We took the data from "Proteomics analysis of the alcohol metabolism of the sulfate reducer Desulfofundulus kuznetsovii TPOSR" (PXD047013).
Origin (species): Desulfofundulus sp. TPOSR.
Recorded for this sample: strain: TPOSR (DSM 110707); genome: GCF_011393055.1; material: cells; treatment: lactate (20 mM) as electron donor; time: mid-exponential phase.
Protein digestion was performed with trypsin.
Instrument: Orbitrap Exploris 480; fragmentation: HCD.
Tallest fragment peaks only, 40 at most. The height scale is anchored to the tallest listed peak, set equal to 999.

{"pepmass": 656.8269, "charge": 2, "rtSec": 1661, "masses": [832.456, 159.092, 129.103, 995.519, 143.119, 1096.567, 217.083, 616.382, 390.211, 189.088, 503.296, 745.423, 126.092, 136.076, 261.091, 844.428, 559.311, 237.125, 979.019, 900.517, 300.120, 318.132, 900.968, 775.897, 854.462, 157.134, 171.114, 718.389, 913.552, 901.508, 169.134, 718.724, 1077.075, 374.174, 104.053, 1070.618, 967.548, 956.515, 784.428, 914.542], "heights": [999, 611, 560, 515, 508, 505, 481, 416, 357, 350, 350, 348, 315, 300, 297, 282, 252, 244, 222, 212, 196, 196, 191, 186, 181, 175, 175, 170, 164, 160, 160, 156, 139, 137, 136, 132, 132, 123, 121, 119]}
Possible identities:
1) SETYSELLSAGR 99%
Modified residues: none
Theoretical neutral mass: 1311.6307 Da
Mass error: +6.5 ppm
Intensity explained: 44%
Bonds covered: 7 of 11
Source protein: Transcription-repair-coupling factor (mfd, A0A1M6CV86)
Protein positions: 330-341
Neutral mass: 1311.639 Da
Residues the ladder does not order: S1-E2, S9-R12
Explained peaks: y8 at 832.456; y9 at 995.519; y10 at 1096.567; b2 at 217.083; y6 at 616.382; y4 at 390.211; a2 at 189.088; y5 at 503.296; y7 at 745.423; immonium Y at 136.076; b3-H2O at 300.120; b3 at 318.132